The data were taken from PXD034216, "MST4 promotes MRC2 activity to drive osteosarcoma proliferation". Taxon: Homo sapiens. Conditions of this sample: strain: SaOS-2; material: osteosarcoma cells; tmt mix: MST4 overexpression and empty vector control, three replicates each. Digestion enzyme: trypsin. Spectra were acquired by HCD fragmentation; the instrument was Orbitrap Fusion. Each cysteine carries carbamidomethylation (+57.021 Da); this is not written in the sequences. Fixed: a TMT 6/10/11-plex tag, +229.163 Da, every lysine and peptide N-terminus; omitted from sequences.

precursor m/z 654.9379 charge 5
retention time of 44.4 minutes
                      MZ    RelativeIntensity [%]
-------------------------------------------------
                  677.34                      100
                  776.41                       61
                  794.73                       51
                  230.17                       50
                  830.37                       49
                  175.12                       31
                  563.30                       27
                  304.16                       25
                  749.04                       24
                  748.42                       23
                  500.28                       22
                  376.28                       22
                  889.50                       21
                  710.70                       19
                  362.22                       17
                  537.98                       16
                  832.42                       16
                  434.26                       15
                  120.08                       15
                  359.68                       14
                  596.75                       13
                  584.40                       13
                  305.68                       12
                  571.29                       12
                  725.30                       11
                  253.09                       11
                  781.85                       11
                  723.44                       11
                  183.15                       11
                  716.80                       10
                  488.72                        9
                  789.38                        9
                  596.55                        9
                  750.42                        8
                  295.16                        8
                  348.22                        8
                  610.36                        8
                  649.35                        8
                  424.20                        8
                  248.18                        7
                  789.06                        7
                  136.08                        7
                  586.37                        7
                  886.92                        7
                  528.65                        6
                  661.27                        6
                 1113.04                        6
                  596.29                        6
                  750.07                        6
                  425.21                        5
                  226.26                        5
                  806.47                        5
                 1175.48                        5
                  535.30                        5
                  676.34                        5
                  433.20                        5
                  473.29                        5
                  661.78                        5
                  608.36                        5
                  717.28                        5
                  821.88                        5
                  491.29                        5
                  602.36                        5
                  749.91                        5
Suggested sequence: GFENVIHDKLPLQESEEEEREER - confident, 99%
Formula: C135[13C]8H226N36[15N]2O49; Precursor mass error: -1.2 ppm; Cleavages seen: 20 of 22; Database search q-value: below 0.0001; Protein: Nuclear autoantigen Sp-100 (SP100, P23497); Taxon: Homo sapiens
Peak labels: 120.08 immonium F; 175.12 y1; 230.17 cleaved tag; 253.09 internal HD; 295.16 y4 2+; 304.16 y2; 359.68 y5 2+; 424.20 y6 2+; 433.20 y3; 434.26 b2; 473.29 internal DK; 488.72 y7 2+; 500.28 b9 3+; 535.30 a3; 537.98 b10 3+; 563.30 b3; 571.29 b8 2+; 586.37 internal DKL; 596.75 y9 2+; 649.35 a4; 661.27 y10 2+; 677.34 b4; 710.70 y15 3+; 716.80 y11-NH3 2+; 723.44 internal IHDK; 725.30 y11 2+; 748.42 a5; 749.04 y16 3+; 776.41 b5; 781.85 y12 2+; 794.73 y17 3+; 806.47 b10 2+; 830.37 y13 2+; 832.42 y18 3+; 886.92 y14 2+; 889.50 b6; 1175.48 y9-NH3